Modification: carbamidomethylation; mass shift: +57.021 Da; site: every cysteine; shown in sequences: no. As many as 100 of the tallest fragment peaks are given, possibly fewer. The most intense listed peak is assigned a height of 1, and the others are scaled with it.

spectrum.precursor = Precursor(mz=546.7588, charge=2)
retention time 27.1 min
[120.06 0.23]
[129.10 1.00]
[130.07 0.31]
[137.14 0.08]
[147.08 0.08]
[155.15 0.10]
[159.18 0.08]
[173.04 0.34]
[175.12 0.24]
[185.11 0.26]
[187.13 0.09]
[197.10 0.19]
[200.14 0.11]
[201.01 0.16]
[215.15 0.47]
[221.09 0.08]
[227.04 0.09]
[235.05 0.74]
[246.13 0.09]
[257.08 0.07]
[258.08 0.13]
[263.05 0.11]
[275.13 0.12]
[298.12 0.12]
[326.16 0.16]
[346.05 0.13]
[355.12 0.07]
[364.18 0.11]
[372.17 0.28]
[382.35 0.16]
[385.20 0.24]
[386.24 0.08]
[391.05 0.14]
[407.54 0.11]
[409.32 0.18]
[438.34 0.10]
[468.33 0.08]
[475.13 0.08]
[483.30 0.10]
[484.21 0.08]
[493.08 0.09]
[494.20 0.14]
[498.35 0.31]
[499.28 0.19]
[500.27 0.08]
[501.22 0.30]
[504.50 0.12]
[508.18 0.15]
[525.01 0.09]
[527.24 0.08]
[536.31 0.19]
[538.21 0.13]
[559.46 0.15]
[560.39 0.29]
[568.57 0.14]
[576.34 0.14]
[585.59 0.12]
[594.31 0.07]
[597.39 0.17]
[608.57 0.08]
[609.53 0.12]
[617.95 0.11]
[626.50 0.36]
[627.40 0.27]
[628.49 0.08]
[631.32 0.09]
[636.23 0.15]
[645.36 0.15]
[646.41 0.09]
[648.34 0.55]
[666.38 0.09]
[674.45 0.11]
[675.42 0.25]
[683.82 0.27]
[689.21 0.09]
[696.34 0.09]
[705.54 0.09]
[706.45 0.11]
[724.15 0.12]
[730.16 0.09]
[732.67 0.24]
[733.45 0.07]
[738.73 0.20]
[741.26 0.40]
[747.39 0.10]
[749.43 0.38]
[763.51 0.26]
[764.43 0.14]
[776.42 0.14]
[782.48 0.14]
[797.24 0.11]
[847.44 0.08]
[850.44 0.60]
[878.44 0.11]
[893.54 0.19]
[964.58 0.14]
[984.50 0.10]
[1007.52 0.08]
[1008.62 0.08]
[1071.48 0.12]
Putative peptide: EITTFEGCK[Label:13C(6)15N(2)] (confidence 99%)
Precursor mass error: -1.7 ppm | Matched intensity: 20% | Bond coverage: 6 of 8 | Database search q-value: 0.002 | Taxon: Homo sapiens | Measured neutral mass: 1091.503 Da | Residues whose order the peaks leave open: E1-I2, G7-C8
Peak labels: {"155.15": "y1", "372.17": "y3", "501.22": "y4", "648.34": "y5", "749.43": "y6", "850.44": "y7", "137.14": "y1-H2O", "355.12": "y3-NH3", "483.30": "y4-H2O", "631.32": "y5-NH3", "326.16": "b3-H2O", "215.15": "a2", "120.06": "imm F"}

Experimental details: Source organism: Homo sapiens. Sample details: strain: HEK293 Flp-In T-REx; material: whole cell lysate; medium: SILAC DMEM high glucose with 10% dialyzed FBS; time: 72 h after siRNA transfection; silac mix: TRABD siRNA versus non-targeting siRNA. Protein cleavage by trypsin. Spectra were acquired by HCD fragmentation; the instrument was Orbitrap Ascend. Fragment tolerance: 0.5 m/z.